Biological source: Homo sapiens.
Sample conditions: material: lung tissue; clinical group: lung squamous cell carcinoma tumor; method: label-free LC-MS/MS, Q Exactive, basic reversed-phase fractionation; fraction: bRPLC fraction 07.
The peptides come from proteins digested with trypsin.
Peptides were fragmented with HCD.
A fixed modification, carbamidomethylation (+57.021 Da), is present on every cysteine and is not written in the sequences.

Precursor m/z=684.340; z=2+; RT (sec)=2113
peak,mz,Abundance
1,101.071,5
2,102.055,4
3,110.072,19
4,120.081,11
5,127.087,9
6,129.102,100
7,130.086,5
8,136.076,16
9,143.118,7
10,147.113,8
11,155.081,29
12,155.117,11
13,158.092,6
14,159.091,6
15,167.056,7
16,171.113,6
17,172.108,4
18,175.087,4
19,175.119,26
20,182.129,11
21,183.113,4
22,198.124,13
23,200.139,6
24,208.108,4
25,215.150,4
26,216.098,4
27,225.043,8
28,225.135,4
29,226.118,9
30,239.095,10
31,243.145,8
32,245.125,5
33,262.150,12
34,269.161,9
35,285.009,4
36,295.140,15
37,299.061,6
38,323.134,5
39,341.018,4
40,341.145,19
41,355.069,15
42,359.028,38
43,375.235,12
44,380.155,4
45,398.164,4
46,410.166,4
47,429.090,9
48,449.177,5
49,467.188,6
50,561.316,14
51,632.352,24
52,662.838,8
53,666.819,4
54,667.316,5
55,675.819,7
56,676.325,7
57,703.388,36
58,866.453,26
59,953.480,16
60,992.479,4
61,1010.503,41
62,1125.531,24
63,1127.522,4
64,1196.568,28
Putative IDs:
1. (+43.01)-KADGSYAAWLSR, probability 99%
Mods: carbamylation on the N-terminus
Chemical formula: C60H90N18O19
Matched intensity: 45%
Backbone bonds with an ion: 11 of 11
Residues whose order the peaks leave open: none
Interpreted peaks: 136.076 -> imm(Y) | 158.092 -> y1-NH3 | 159.091 -> imm(W) | 172.108 -> b1 | 175.119 -> y1 | 215.150 -> a2 | 225.135 -> b2-H2O | 226.118 -> b2-NH3 | 243.145 -> b2 | 245.125 -> y2-NH3 | 262.150 -> y2 | 341.145 -> b3-NH3 | 375.235 -> y3 | 398.164 -> b4-NH3 | 561.316 -> y4 | 632.352 -> y5 | 675.819 -> parent-NH3++ | 676.325 -> parent-NH3++ isotope | 703.388 -> y6 | 866.453 -> y7 | 953.480 -> y8 | 1010.503 -> y9 | 1125.531 -> y10 | 1196.568 -> y11